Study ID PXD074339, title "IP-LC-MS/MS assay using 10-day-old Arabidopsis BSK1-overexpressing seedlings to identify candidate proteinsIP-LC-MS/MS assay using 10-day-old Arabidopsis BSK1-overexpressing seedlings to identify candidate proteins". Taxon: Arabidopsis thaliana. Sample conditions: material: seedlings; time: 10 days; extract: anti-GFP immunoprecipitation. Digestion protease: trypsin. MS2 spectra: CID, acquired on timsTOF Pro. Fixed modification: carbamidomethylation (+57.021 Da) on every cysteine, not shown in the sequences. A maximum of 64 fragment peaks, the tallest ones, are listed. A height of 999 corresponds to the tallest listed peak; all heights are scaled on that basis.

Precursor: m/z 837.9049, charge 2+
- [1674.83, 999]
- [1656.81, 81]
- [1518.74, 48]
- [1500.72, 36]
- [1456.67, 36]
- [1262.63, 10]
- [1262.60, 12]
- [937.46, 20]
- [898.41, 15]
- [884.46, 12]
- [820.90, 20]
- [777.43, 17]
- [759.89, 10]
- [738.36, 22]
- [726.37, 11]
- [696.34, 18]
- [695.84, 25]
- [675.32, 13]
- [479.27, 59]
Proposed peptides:
* GVQGATSHCLGQNFAK, 0.90
Mass error: +0.5 ppm; Share of listed intensity explained: 85%; Bonds covered: 6 of 15; Neutral mass: 1673.795 Da
Fragment ions: 479.27 y4+, 695.84 y13++, 738.36 b8+, 777.43 y7+, 937.46 y8+, 1262.60 y11+, 1500.72 y14-H2O+, 1518.74 y14+, 1674.83 prec+